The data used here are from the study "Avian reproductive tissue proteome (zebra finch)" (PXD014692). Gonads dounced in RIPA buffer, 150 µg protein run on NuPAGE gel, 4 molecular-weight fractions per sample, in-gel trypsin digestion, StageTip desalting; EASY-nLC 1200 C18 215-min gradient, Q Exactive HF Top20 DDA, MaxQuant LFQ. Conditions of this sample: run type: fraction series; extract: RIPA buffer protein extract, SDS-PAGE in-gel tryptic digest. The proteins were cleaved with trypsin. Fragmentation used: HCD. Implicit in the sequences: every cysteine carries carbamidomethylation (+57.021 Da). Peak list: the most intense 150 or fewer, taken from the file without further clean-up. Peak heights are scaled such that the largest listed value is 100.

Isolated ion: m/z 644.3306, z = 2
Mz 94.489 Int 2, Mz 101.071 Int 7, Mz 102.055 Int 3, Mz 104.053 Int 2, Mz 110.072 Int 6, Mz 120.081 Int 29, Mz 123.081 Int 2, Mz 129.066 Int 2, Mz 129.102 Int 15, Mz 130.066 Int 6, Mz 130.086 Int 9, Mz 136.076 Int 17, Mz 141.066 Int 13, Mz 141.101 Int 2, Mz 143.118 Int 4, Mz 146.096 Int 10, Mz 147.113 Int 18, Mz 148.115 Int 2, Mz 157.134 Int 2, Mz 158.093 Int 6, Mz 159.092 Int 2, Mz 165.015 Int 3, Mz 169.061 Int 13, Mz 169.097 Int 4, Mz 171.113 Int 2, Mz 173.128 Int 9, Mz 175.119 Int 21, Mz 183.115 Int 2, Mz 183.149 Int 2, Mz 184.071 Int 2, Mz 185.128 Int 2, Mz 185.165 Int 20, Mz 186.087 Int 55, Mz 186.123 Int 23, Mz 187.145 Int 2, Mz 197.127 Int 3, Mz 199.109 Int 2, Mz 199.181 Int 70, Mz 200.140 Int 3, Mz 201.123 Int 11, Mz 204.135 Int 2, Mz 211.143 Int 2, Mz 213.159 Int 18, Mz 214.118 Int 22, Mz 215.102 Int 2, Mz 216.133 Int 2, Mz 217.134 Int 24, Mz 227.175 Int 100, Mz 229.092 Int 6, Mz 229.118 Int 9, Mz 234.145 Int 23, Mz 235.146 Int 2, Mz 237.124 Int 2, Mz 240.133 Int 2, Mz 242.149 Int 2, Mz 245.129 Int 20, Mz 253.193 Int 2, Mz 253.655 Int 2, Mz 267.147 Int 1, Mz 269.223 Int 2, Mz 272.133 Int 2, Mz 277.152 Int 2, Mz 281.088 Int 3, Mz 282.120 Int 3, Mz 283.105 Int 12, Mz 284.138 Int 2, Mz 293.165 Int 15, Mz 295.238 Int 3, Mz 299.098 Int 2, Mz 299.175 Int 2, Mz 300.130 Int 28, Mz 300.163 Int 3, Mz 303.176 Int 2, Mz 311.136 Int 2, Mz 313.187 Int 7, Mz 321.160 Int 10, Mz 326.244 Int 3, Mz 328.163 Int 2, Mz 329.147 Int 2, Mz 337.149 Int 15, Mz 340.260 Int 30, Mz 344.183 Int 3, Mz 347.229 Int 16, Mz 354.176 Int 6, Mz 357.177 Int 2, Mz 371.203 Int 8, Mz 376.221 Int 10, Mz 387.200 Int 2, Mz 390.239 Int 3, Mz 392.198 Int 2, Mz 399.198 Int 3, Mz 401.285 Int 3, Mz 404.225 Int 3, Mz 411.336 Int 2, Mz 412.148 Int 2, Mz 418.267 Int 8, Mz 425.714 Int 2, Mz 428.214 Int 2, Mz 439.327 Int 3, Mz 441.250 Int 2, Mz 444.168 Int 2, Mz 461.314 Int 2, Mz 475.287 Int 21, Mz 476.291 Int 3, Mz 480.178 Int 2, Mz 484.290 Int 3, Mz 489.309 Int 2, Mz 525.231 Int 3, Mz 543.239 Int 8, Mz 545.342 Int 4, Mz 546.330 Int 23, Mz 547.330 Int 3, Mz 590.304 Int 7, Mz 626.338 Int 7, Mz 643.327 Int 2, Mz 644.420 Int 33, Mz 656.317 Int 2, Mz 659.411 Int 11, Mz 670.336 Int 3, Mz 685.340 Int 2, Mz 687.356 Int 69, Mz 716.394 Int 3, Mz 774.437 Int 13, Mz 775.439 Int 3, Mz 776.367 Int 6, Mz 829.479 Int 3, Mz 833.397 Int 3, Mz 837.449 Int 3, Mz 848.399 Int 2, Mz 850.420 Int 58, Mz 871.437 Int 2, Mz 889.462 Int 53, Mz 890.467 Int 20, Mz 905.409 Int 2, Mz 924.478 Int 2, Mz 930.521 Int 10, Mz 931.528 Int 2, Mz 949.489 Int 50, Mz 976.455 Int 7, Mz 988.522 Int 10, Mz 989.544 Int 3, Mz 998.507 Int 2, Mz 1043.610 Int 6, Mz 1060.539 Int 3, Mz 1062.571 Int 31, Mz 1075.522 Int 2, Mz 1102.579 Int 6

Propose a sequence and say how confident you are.
ANNVDDLAGALSK [99%]

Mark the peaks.
y1+: 147.113
y2+: 234.145
y3+: 347.229
y4+: 418.267
y5+: 475.287
y6+: 546.330
y7+: 659.411
y8+: 774.437
y9+: 889.462
y10+: 988.522
y11+: 1102.579
b2+: 186.087
b3+: 300.130
b4+: 399.198
y1-H2O+: 129.102
y1-NH3+: 130.086
y2-H2O+: 216.133
b2-NH3+: 169.061
b3-H2O+: 282.120
b3-NH3+: 283.105
a2+: 158.093
a3+: 272.133
a4+: 371.203
LAG internal: 242.149
LAGA internal: 313.187
NNV internal: 328.163
NVD internal: 329.147
DLAG internal: 357.177
y1+ M+1: 148.115
y2+ M+1: 235.146
y5+ M+1: 476.291
y6+ M+1: 547.330
y8+ M+1: 775.439
y9+ M+1: 890.467

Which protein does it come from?
Putative hemoglobin alpha (B5G3P8), residues 71 to 83 (not unique: other genes encoding it, 1).